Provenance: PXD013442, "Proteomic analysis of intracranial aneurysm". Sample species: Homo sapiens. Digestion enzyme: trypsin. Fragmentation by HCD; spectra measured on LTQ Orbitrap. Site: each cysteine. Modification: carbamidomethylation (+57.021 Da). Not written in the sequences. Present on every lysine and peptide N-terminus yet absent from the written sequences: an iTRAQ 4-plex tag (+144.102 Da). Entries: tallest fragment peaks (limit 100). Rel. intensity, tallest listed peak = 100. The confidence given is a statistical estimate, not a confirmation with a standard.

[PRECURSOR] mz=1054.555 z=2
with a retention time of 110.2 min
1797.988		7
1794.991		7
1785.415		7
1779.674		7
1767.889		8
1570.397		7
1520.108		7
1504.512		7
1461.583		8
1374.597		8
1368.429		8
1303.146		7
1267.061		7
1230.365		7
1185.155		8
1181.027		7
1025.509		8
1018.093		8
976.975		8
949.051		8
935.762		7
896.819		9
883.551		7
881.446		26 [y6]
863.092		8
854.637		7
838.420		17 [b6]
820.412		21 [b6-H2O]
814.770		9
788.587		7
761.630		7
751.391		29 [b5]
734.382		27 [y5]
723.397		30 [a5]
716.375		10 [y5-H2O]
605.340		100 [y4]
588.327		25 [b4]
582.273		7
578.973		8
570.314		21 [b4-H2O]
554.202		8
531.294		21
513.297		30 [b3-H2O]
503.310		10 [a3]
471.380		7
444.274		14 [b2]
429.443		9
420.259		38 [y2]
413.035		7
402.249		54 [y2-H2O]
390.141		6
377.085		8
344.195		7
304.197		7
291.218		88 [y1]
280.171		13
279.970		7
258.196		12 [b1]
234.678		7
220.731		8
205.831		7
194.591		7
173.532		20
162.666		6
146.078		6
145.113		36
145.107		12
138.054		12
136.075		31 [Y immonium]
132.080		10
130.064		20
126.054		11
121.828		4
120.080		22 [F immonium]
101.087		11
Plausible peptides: {"LWSGYSLLYFEGQEK": 0.99}
Elemental formula: C95[13C]6H146N20[15N]2O27; Calculated mass: 2107.0870 Da; Intensity explained: 55%; Backbone bonds with an ion: 10 of 14; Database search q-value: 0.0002; Protein: Collagen alpha-2(IV) chain (COL4A2, P08572); Position in protein: 1511-1525; Observed mass: 2107.095 Da; Stretches of unproven order: S3-G4, L7-Y9, G12-Q13